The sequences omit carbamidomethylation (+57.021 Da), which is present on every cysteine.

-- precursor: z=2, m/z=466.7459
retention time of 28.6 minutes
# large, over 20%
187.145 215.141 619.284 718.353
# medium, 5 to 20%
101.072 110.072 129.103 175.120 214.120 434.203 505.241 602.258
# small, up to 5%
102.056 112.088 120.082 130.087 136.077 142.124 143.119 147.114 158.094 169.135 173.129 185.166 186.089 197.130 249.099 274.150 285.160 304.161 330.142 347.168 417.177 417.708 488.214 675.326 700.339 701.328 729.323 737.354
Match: TIVNASGDR [confident, 99%]
Precursor error: +5.3 ppm | Explained intensity: 81% | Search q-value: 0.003
Peak annotations: 187.145 [a2], 718.353 [y7], 619.284 [y6], 215.141 [b2], 175.120 [y1], 505.241 [y5], 434.203 [y4], 602.258 [y6-NH3], 214.120 [internal VN], 158.094 [y1-NH3], 701.328 [y7-NH3], 347.168 [y3], 417.177 [y4-NH3], 112.088 [imm(R-NH3)], 330.142 [y3-NH3], 285.160 [internal VNA], 700.339 [y7-H2O], 197.130 [b2-H2O], 186.089 [internal NA], 488.214 [y5-NH3]

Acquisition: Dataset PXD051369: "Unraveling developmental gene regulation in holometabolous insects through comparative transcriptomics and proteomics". The biological material was derived from Bombyx mori. Conditions of this sample: material: whole animal; time: egg, freshly laid (white); stage: egg. The digest was prepared with trypsin. The spectra come from Orbitrap Exploris 480, and fragmentation was by HCD.